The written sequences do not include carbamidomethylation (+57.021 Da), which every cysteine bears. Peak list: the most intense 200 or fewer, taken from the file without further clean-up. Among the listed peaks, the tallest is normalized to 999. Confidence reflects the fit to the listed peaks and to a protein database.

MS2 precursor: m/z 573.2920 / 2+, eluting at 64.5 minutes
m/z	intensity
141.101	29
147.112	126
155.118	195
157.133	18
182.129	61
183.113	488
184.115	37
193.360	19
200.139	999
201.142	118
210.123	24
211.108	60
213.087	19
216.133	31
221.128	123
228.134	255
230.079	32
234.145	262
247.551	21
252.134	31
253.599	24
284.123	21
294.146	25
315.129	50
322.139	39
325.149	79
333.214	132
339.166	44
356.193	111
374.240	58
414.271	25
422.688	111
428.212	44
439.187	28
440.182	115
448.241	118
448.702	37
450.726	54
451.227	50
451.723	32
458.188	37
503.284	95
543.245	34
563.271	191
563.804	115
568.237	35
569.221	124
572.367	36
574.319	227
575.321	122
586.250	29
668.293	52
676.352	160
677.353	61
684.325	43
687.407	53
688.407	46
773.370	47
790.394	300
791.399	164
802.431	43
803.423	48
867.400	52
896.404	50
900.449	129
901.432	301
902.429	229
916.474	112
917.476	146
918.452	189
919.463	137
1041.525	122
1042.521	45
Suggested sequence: NLQNLDDVSK [99%]
PTMs: none; Explained intensity: 56%; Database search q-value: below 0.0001; Precursor neutral mass: 1144.569 Da
Explained peaks: 147.112 (y1); 234.145 (y2); 333.214 (y3); 448.241 (y4); 563.271 (y5); 676.352 (y6); 790.394 (y7); 918.452 (y8); 228.134 (b2); 356.193 (b3); 216.133 (y2-H2O); 773.370 (y7-NH3); 900.449 (y8-H2O); 901.432 (y8-NH3); 450.726 (y8-H2O^2+); 210.123 (b2-H2O); 211.108 (b2-NH3); 339.166 (b3-NH3); 200.139 (a2); 458.188 (int. NLDD); 201.142 (a2 13C); 451.227 (y8-H2O^2+ 13C); 677.353 (y6 13C); 791.399 (y7 13C); 902.429 (y8-NH3 13C); 919.463 (y8 13C)
Probably co-isolated: QVNDIAENIK (2+, m/z 572.30): 374.240 (y3); 503.284 (y4); 574.319 (y5); 687.407 (y6); 802.431 (y7); 916.474 (y8)

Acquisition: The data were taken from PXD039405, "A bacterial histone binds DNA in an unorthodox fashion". The sample: organism: Bdellovibrio bacteriovorus; material: cells; extract: whole cell extract; method: Q Exactive, HCD, 120 min gradient. Protease: trypsin. The fragments were produced by HCD.